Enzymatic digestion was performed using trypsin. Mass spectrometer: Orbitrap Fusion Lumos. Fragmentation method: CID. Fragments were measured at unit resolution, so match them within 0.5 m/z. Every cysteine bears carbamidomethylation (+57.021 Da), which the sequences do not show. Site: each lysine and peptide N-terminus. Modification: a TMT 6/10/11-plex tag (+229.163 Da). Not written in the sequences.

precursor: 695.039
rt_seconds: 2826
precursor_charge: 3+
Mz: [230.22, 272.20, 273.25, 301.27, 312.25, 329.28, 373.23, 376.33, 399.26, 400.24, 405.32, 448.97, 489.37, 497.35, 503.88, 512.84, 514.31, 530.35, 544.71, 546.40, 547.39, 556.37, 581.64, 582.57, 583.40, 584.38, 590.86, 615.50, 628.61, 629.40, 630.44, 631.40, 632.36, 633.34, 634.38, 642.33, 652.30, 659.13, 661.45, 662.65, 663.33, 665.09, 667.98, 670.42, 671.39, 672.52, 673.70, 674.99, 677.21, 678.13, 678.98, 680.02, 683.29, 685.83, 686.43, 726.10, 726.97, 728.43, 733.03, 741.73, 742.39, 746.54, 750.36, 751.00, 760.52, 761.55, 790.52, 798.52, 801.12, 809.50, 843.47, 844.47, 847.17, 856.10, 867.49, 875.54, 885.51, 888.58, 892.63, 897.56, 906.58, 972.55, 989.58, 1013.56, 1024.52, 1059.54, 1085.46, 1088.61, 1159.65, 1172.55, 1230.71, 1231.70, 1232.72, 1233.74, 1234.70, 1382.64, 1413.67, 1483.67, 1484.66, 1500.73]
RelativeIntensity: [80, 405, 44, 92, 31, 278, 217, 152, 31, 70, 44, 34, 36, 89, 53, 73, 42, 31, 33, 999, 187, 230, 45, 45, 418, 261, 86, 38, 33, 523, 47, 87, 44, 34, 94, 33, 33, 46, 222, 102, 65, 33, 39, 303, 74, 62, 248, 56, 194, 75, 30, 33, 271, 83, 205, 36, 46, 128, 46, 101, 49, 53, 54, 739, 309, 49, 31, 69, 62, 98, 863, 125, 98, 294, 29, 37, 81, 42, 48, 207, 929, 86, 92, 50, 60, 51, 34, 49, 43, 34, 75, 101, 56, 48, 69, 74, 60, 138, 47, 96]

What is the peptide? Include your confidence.
#1 VPASPQSQSSSQSPLTPR	99%

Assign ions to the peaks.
{"272.20": "y2", "373.23": "y3", "583.40": "y5", "670.42": "y6", "798.52": "y7", "885.51": "y8", "972.55": "y9", "1059.54": "y10", "530.35": "y10++", "750.36": "y14++", "329.28": "b1", "497.35": "b3", "809.50": "b6", "1024.52": "b8", "1413.67": "b12", "1500.73": "b13", "856.10": "b15++", "906.58": "b16++", "867.49": "y8-H2O", "590.86": "b10-H2O++", "634.38": "b11-H2O++", "847.17": "b15-H2O++", "897.56": "b16-H2O++", "301.27": "a1", "556.37": "b9++ or a4", "671.39": "y6 isotope"}

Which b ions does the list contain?
b1, b3, b6, b8, b12, b13, b15 and b16.

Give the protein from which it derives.
Histone-lysine N-methyltransferase 2D (KMT2D, O14686), residues 2411 to 2428.

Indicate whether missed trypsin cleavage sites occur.
None present.

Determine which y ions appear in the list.
y2, y3, y5, y6, y7, y8, y9, y10 and y14.